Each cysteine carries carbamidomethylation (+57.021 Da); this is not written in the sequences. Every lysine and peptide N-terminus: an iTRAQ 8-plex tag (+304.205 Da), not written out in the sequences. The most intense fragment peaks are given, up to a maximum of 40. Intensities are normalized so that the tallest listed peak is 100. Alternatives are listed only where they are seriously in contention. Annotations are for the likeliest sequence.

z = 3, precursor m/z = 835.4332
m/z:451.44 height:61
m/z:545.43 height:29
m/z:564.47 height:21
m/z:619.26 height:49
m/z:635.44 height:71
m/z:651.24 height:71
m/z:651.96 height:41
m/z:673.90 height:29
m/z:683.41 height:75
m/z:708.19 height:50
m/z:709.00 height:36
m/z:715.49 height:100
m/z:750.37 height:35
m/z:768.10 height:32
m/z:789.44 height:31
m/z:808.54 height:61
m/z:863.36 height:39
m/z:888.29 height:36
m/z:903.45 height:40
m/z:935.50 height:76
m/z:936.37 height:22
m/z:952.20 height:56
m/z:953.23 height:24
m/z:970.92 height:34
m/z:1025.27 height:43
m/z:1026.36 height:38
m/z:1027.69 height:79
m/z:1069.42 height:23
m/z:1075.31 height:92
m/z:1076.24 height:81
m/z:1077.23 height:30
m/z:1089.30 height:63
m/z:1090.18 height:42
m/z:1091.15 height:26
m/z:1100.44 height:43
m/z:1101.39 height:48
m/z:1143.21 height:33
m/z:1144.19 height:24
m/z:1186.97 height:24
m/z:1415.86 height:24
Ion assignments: b7++ 545.43, y2+ 564.47, y3+ 635.44, b9++ 651.24, y10++ 708.19, b10++ 715.49, y4+ 750.37, y5+ 863.36, b14++ 935.50, b6+ 952.20, b6+ isotope 953.23, b15++ 970.92, b16++ 1027.69, y7+ 1075.31, b7+ 1089.30, b7+ isotope 1090.18, y10+ 1415.86
Assignment: M(+15.99)NGTLDHPDQPDLDAIK
Est. probability: 0.99
PTMs: oxidation on M1 | Molecular formula: C93[13C]14H174N28[15N]2O36S | Calculated monoisotopic mass: 2503.2838 Da | Error: -2.4 ppm | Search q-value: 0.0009 | Order not fixed by the main ion series: M1-D6, P8-D9, P11-D12

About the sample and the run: Sample: Rattus rattus. The protease here was trypsin. Note that the data were acquired on LTQ Orbitrap Velos with CID fragmentation. Fragments were measured at unit resolution, so match them within 0.5 m/z.